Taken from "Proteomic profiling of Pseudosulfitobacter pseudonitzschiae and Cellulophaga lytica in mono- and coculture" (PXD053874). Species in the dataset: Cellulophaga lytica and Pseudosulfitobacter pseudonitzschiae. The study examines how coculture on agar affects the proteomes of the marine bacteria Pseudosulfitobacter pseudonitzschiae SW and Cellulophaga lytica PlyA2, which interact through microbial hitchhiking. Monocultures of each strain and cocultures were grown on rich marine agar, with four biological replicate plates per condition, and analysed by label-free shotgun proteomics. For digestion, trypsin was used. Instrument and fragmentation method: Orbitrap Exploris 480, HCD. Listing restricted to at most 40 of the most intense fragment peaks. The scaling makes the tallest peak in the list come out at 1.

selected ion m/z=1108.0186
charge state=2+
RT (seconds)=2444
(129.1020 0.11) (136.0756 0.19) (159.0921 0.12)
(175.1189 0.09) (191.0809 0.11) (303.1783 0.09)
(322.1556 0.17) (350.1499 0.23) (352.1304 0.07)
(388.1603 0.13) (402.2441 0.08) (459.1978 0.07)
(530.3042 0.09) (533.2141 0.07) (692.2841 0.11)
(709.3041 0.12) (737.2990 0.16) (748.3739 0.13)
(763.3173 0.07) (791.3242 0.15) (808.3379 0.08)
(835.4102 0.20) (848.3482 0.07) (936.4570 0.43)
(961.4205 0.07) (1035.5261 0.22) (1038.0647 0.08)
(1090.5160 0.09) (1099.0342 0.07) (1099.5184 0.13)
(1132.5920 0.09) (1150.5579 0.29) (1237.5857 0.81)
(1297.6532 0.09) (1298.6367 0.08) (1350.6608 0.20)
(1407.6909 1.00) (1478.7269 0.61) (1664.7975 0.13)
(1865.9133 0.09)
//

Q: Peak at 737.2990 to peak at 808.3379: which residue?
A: The observed gap, 71.0389, agrees with the residue mass of alanine (A), 71.0371.

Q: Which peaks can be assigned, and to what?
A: 136.0756 = imm. Y; 159.0921 = imm. W; 175.1189 = y1; 303.1783 = y2; 322.1556 = a2; 350.1499 = b2; 388.1603 = int(WSN); 402.2441 = y3; 459.1978 = int(SNWA); 530.3042 = y4; 533.2141 = b4-H2O; 709.3041 = a5; 737.2990 = b5; 748.3739 = y6; 791.3242 = b6-NH3; 808.3379 = b6; 835.4102 = y7; 936.4570 = y8; 961.4205 = b8-NH3; 1035.5261 = y9; 1150.5579 = y10; 1237.5857 = y11; 1350.6608 = y12; 1407.6909 = y13; 1478.7269 = y14; 1664.7975 = y15

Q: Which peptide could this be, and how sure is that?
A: YWSNWAGLSDVTSSMQVQR [99%]

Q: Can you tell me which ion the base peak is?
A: For m/z 1407.6909, the assignment is y13: the last 13 residues (GLSDVTSSMQVQR), charge 1+.

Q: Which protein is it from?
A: TonB-dependent receptor plug (Celly_1082, F0REV6, Cellulophaga lytica), residues 190 to 208.

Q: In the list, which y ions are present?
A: y1, y2, y3, y4, y6, y7, y8, y9, y10, y11, y12, y13, y14 and y15.

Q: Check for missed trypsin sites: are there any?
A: None present.